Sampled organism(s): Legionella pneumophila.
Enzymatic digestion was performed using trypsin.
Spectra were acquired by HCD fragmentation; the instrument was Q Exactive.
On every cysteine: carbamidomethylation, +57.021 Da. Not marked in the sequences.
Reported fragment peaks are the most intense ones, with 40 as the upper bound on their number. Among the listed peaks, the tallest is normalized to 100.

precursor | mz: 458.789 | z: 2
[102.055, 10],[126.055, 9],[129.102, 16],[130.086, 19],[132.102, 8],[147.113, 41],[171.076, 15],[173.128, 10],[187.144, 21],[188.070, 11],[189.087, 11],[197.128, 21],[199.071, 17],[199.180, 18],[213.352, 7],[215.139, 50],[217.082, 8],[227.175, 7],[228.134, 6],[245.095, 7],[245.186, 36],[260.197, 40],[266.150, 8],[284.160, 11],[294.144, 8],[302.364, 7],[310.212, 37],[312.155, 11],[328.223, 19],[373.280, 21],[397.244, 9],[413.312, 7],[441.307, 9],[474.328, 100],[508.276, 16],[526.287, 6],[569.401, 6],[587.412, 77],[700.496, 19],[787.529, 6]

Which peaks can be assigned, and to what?
147.113 (y(1)), 260.197 (y(2)), 373.280 (y(3)), 474.328 (y(4)), 587.412 (y(5)), 700.496 (y(6)), 787.529 (y(7)), 217.082 (b(2)), 129.102 (y(1)-H2O), 130.086 (y(1)-NH3), 569.401 (y(5)-H2O), 199.071 (b(2)-H2O), 312.155 (b(3)-H2O), 526.287 (b(5)-H2O), 102.055 (a(1)), 189.087 (a(2)), 187.144 (int. IT-CO), 197.128 (int. IT-H2O), 199.180 (int. II-CO), 215.139 (int. IT), 227.175 (int. II), 310.212 (int. IIT-H2O), 328.223 (int. IIT), 441.307 (int. IITL)

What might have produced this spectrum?
ESIITLIK [99%]

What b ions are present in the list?
b2.

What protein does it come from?
Dot/Icm T4SS effector Lem14 (lem14, A0AAN5KNH6), residues 17 to 24 (not unique: other genes encoding it, 1).